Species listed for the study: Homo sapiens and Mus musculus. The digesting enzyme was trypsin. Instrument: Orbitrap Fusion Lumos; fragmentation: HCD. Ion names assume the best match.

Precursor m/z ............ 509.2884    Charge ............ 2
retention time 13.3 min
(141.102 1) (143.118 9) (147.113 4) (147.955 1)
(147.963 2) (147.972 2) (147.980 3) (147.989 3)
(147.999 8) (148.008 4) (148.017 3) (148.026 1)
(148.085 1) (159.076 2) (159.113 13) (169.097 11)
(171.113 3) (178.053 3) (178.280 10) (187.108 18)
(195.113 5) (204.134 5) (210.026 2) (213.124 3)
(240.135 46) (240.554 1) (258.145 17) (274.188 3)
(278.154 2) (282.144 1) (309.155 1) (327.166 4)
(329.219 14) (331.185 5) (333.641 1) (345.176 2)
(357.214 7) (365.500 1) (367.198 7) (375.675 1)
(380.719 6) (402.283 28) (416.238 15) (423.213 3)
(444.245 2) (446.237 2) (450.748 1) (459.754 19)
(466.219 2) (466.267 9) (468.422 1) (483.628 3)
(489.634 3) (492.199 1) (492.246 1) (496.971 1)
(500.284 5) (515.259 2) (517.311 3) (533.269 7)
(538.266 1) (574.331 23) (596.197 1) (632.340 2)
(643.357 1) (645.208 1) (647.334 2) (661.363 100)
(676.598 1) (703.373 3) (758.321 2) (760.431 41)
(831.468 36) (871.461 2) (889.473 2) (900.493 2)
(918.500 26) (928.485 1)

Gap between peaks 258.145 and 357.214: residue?
The gap equals 99.069 and corresponds to valine (V), which has a residue mass of 99.068.

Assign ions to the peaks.
143.12 internal AV-CO
147.11 y1
159.08 internal SA
159.11 a2
169.10 b2-H2O
171.11 internal AV
187.11 b2
240.14 b3-H2O
258.15 b3
329.22 a4
331.19 y6^2
345.18 internal SAVS
357.21 b4
380.72 y7^2
402.28 y3
416.24 y8^2
444.25 b5
450.75 y9-H2O^2
459.75 y9^2
500.28 parent-H2O^2
517.31 y4
574.33 y5
643.36 y6-H2O
661.36 y6
760.43 y7
831.47 y8
871.46 b9
900.49 y9-H2O
918.50 y9

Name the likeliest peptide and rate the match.
VSAVSGDVRK (99%)

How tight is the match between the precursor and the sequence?
The theoretical m/z is 509.2880, which gives an error of +0.8 ppm.

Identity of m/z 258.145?
m/z 258.145 is assigned as b3, that is, the first 3 residues (VSA), charge 1+.